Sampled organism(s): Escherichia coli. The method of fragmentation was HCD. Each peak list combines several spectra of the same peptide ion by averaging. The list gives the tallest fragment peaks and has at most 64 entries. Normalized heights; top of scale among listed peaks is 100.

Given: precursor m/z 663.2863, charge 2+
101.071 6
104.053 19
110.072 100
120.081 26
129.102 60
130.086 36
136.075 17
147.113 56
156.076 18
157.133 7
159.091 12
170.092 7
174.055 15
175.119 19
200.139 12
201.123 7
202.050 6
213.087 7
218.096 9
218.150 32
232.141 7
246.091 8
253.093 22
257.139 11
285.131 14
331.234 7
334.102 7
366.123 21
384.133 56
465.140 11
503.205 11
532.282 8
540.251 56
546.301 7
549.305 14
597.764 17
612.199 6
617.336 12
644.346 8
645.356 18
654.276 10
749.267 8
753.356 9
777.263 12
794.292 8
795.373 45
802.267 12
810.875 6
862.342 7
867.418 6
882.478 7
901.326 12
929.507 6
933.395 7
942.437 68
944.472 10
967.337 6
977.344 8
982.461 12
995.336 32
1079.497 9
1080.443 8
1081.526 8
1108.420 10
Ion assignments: 147.11 [y1] | 218.15 [y2] | 331.23 [y3] | 549.31 [y4] | 795.37 [y6] | 942.44 [y7] | 1079.50 [y8] | 540.25 [y8^2+] | 597.76 [y9^2+] | 384.13 [b3] | 777.26 [b6] | 995.34 [b7] | 1108.42 [b8] | 129.10 [y1-H2O] | 130.09 [y1-NH3] | 200.14 [y2-H2O] | 201.12 [y2-NH3] | 366.12 [b3-H2O] | 749.27 [a6] | 967.34 [a7] | 654.28 [precursor-H2O^2+] | 253.09 [int. DH] | 257.14 [int. HF-CO] | 285.13 [int. HF] | 334.10 [int. DW(+31.99)] | 465.14 [int. MDW(+31.99)] | 104.05 [imm. M] | 110.07 [imm. H] | 120.08 [imm. F] | 159.09 [imm. W]
Sequence: MDHFMDW(+31.99)LAK
Assignment confidence: firm, 99%
Also possible: -
Formula: C59H84N14O17S2 | Calculated monoisotopic mass: 1324.5580 Da | Intensity explained: 71% | Bond coverage: 8 of 9 | Taxon: Escherichia coli | Order not fixed by the main ion series: M5-D6